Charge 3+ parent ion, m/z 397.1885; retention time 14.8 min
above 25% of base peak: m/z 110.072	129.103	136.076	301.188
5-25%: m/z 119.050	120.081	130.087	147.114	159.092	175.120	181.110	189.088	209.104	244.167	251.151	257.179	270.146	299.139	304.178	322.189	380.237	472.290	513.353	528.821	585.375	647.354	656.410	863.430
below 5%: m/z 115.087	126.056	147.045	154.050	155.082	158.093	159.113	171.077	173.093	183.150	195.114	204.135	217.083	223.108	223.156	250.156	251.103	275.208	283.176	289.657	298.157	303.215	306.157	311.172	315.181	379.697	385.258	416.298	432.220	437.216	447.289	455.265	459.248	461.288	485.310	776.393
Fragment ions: {"y_1 +K": 147.114, "y_2 +K": 275.208, "y_3 +W": 461.288, "y_5 +GE": 647.354, "y_6 +E": 776.393, "y_7 +S": 863.430, "y_7++": 432.220, "y_1-H2O": 129.103, "y_1-NH3": 130.087, "y_6-H2O++": 379.697, "a_2": 299.139, "immonium Y": 136.076, "immonium W": 159.092}
Putative peptide: YYSEGEWKK [very high]
Modifications: none
Formula: C56H76N12O17
Mass error: -1.2 ppm
Explained intensity: 36%
Measured neutral mass: 1188.544 Da

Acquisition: Digestion: trypsin. Fragmentation was done with HCD.